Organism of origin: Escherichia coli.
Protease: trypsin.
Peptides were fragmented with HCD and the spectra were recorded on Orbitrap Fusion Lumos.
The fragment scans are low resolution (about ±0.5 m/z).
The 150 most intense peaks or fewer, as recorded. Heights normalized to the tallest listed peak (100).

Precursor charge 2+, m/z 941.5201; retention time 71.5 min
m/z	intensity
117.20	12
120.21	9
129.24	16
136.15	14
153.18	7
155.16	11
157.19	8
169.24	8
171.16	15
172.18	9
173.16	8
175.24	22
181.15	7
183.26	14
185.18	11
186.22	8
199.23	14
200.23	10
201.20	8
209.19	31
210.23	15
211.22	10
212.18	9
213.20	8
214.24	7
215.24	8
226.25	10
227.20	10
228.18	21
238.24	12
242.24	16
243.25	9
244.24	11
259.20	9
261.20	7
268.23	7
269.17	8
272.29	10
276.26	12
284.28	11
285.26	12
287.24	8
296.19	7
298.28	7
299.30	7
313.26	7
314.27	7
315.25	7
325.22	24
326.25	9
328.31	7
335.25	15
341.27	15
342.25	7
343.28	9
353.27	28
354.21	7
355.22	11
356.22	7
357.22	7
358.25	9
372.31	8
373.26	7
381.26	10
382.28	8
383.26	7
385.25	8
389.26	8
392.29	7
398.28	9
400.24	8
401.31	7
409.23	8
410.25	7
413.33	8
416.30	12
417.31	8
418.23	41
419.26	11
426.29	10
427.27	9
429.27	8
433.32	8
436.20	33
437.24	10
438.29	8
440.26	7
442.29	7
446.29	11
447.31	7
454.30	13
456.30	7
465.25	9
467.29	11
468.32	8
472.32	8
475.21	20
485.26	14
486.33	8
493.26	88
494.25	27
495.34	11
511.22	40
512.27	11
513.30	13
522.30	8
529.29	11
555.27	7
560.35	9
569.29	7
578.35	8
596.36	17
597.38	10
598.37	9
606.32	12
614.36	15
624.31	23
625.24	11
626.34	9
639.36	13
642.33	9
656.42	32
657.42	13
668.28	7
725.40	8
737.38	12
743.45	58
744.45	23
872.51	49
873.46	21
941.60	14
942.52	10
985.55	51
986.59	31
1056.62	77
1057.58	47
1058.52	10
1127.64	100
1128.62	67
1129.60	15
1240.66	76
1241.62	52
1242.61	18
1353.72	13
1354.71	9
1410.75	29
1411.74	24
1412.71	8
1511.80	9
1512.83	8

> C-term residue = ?
R, arginine.

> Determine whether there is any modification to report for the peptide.
The answer is no.

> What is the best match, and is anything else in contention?
EPGSTGLLAAIESPLGITR
Reliability: 0.99

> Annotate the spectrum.
175.24 = y1+, 276.26 = y2+, 389.26 = y3+, 446.29 = y4+, 656.42 = y6+, 743.45 = y7+, 872.51 = y8+, 985.55 = y9+, 493.26 = y9++, 1056.62 = y10+, 1127.64 = y11+, 1240.66 = y12+, 1353.72 = y13+, 1410.75 = y14+, 1511.80 = y15+, 284.28 = b3+, 472.32 = b5+, 529.29 = b6+, 642.33 = b7+, 157.19 = y1-H2O+, 372.31 = y3-NH3+, 429.27 = y4-NH3+, 639.36 = y6-NH3+, 725.40 = y7-H2O+, 209.19 = b2-H2O+, 454.30 = b5-H2O+, 511.22 = b6-H2O+, 624.31 = b7-H2O+, 737.38 = b8-H2O+, 614.36 = a7+, 512.27 = b6-H2O+ isotope, 625.24 = b7-H2O+ isotope, 657.42 = y6+ isotope, 744.45 = y7+ isotope, 873.46 = y8+ isotope, 986.59 = y9+ isotope, 1057.58 = y10+ isotope, 1128.62 = y11+ isotope, 1241.62 = y12+ isotope, 1354.71 = y13+ isotope, 1411.74 = y14+ isotope, 1512.83 = y15+ isotope

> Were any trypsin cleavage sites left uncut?
No site was missed.